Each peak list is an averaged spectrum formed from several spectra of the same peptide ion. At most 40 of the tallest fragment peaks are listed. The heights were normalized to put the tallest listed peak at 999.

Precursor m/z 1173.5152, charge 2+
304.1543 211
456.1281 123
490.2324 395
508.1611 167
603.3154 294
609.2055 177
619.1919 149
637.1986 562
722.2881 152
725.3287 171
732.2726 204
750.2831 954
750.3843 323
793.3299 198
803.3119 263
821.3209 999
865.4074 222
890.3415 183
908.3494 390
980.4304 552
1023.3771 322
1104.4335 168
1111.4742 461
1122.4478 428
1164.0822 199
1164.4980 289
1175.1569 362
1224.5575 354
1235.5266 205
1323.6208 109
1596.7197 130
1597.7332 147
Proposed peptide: GDGDYELASDVLMDDFLWER (high, 99%)
Modified residues: none
Formula: C103H148N24O37S
Calculated mass: 2345.0158 Da
Share of listed intensity explained: 91%
Backbone bonds with an ion: 14 of 19
From protein: Malate dehydrogenase [NADP], chloroplastic (P15719)
Residues: 375-394
Organism: Zea mays
Order not fixed by the main ion series: G1-Y5, E19-R20
Matched peaks: 304.1543 is y2 | 490.2324 is y3 | 508.1611 is b5 | 603.3154 is y4 | 609.2055 is a6 | 619.1919 is b6-H2O | 637.1986 is b6 | 722.2881 is a7 | 732.2726 is b7-H2O | 750.2831 is b7 | 750.3843 is y5 | 793.3299 is a8 | 803.3119 is b8-H2O | 821.3209 is b8 | 865.4074 is y6 | 890.3415 is b9-H2O | 908.3494 is b9 | 980.4304 is y7 | 1023.3771 is b10 | 1104.4335 is b11-H2O | 1111.4742 is y8 | 1122.4478 is b11 | 1164.4980 is parent-H2O²⁺ | 1224.5575 is y9 | 1235.5266 is b12 | 1323.6208 is y10 | 1596.7197 is y13 | 1597.7332 is y13 isotope

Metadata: Organism(s): Zea mays. The peptide ions were fragmented by CID.